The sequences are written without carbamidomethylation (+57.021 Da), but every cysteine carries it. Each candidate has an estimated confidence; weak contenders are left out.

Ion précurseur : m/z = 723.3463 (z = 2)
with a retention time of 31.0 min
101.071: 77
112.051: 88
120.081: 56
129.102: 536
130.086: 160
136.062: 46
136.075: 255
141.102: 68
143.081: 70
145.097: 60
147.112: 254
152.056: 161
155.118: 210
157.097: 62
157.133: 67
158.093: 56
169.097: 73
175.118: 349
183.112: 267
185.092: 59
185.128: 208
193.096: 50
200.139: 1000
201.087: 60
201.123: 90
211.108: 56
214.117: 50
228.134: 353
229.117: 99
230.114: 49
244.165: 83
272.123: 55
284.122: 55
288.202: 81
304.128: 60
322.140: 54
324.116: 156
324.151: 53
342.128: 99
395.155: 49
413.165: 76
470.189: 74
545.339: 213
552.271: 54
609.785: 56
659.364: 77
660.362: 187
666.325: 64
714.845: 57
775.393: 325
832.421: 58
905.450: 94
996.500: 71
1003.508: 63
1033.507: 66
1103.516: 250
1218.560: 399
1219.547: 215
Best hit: NLDDNVDDEKLR
Est. probability: 99%
Alternative assignments: none found
Molecular formula: C58H96N18O25
Theoretical neutral mass: 1444.6794 Da
Intensity explained: 42%
Backbone bonds with an ion: 8 of 11
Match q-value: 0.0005
From protein: Polyadenylate-binding protein (PANT1444_LOCUS11531, A0A7S0ETD6)
Position in protein: 244-255
Species: Phaeocystis antarctica
Assignments: 200.139 [a2] | 1218.560 [y10] | 228.134 [b2] | 175.118 [y1] | 775.393 [y6] | 545.339 [y4] | 660.362 [y5] | 229.117 [internal LD] | 201.123 [internal LD-CO] | 288.202 [y2] | 666.325 [y11++] | 609.785 [y10++] | 211.108 [b2-NH3] | 158.093 [y1-NH3] | 552.271 [y9++] | 214.117 [internal NV]

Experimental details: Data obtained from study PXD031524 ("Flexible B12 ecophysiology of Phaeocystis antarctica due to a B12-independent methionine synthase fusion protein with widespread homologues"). Species of origin: Phaeocystis antarctica. Protease used: trypsin. Run on Q Exactive.